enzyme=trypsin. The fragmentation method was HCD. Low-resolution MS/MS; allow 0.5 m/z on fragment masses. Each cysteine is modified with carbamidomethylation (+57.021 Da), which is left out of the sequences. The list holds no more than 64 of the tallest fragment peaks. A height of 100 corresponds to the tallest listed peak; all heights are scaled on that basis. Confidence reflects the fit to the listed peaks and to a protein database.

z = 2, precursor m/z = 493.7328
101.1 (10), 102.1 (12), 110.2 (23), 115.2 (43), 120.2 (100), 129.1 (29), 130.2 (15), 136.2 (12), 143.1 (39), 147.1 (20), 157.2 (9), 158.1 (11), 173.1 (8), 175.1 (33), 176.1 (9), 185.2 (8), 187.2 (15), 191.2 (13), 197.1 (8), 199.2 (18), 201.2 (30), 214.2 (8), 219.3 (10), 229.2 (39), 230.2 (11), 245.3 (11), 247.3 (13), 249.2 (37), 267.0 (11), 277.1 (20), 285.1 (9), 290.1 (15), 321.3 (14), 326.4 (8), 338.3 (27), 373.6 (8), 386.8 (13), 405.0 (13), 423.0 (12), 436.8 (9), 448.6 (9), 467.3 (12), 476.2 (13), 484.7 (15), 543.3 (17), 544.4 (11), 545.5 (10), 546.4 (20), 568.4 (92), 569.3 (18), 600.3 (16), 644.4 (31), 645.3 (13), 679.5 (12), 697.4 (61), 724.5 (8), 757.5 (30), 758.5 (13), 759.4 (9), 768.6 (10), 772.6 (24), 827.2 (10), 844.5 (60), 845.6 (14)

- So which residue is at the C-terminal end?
  Arginine (R)

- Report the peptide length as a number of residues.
  8 residues long.

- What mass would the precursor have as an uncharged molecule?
  Result 985.451 Da; calc: (m/z − 1.00728) × 2.

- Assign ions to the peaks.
  175.1	y1
338.3	y2
467.3	y3
568.4	y4
697.4	y5
844.5	y6
423.0	y6^2+
143.1	b2
290.1	b3
157.2	y1-H2O
115.2	a2
484.7	precursor-H2O^2+
120.2	immonium F
136.2	immonium Y
569.3	y4 isotope
845.6	y6 isotope

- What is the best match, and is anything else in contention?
  AAFETEYR, 0.99

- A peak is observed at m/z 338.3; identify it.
  m/z 338.3: y2, the last 2 residues (YR), charge 1+.

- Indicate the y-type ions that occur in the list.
  y1, y2, y3, y4, y5 and y6.

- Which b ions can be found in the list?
  b2 and b3.

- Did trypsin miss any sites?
  Zero missed sites.